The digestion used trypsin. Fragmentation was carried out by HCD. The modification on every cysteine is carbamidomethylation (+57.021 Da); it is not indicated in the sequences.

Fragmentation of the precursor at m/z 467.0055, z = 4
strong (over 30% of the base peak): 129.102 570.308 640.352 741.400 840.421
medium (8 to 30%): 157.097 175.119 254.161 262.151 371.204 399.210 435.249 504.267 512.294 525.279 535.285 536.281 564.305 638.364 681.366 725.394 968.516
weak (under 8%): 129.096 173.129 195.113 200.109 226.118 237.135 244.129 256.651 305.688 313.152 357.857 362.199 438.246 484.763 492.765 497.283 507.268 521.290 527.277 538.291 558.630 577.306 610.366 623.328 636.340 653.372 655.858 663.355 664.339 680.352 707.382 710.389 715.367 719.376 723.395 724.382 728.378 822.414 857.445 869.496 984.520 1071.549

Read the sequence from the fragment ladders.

The precursor ion at m/z 467.0055 carries charge 4+, so its neutral mass is 1863.993 Da.

y fragments, read from the C-terminus, starting with one water and one proton (19.018):
y1 175.119: +156.101 = R
y2 262.151: +87.032 = S
y3 399.210: +137.059 = H
y4 512.294: +113.084 = L/I
y5 640.352: +128.058 = Q
y6 741.400: +101.048 = T
y7 869.496: +128.096 = K
y8 984.520: +115.024 = D
y9 1071.549: +87.029 = S
Gap between the last y ion and the whole peptide (MH+): 793.45 = a gap that this step does not resolve

b series | from N-terminus | start H+ (1.007):
b 157.097: +156.090 = a gap consistent with R, or G + V
b 681.366: +524.269 = a gap that this step does not resolve

The complement of y 1071.549 lies 113.09 from b 681.366: L/I

That gives (156.090 Da)(524.269 Da)LSDKTQLHSR; these steps do not settle the rest. Leu and Ile weigh the same, so both are written L.

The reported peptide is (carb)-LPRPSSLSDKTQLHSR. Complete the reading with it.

- (carb)-L: calculated 156.090, observed 156.090
- PRPSS: calculated 524.271, observed 524.269
The whole peptide comes to 1863.992 Da, against 1863.993 measured.

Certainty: 99%
Assigned peaks: 129.10 a1; 570.31 y15+++; 741.40 y6; 640.35 y5; 399.21 y3; 512.29 y4; 254.16 PR internal; 564.31 b15+++; 536.28 y9++; 525.28 PRPSS internal; 262.15 y2; 157.10 b1; 638.36 PRPSSL internal; 535.29 b14+++; 435.25 y7++; 371.20 y6++; 725.39 b13-NH3++; 175.12 y1; 681.37 b6; 869.50 y7; 1071.55 y9; 244.13 DK internal; 664.34 b6-NH3; 723.40 y6-H2O; 984.52 y8; 200.11 y3++; 728.38 y13++; 362.20 y6-H2O++; 653.37 a6; 636.34 y11++; 527.28 y9-H2O++; 623.33 y5-NH3; 492.77 y8++; 256.65 y4++; 357.86 y9+++; 719.38 y13-H2O++; 438.25 PRPS internal; 577.31 b5-NH3; 663.36 b6-H2O